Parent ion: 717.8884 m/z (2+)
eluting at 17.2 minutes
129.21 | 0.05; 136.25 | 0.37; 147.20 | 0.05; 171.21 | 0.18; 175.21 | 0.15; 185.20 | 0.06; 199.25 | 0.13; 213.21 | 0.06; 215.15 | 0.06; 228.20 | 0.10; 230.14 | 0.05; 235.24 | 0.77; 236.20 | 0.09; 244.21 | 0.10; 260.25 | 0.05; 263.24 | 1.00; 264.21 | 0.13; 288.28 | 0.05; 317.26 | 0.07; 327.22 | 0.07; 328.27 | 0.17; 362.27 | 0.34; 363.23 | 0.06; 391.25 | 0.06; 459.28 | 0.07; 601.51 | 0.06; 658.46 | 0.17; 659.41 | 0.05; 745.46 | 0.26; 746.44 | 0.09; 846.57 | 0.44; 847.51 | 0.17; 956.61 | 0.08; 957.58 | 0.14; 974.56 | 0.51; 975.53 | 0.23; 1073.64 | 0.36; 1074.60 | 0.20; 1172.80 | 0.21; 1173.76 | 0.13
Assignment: YVVVQTSGGQQLR
Probability: 99%
Molecular formula: C62H103N19O20; Monoisotopic mass: 1433.7627 Da; Precursor error: -0.3 ppm; Explained intensity: 74%; Bonds covered: 9 of 12; Organism: Apis mellifera; Residues the ladder does not order: Y1-V2, G9-Q11
Peak identities:
175.21	y1
235.24	a2
263.24	b2
288.28	y2
362.27	b3
363.23	b3 M+1
601.51	y5
658.46	y6
659.41	y6 M+1
745.46	y7
746.44	y7 M+1
846.57	y8
847.51	y8 M+1
956.61	y9-H2O
957.58	y9-NH3
974.56	y9
975.53	y9 M+1
1073.64	y10
1074.60	y10 M+1
1172.80	y11
1173.76	y11 M+1

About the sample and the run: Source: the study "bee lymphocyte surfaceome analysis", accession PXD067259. The sample originates from Apis mellifera. Proteolysis was carried out with trypsin. Spectra from Orbitrap Exploris 240, fragmentation method HCD. Fragment masses are of low resolution, good to about 0.5 m/z.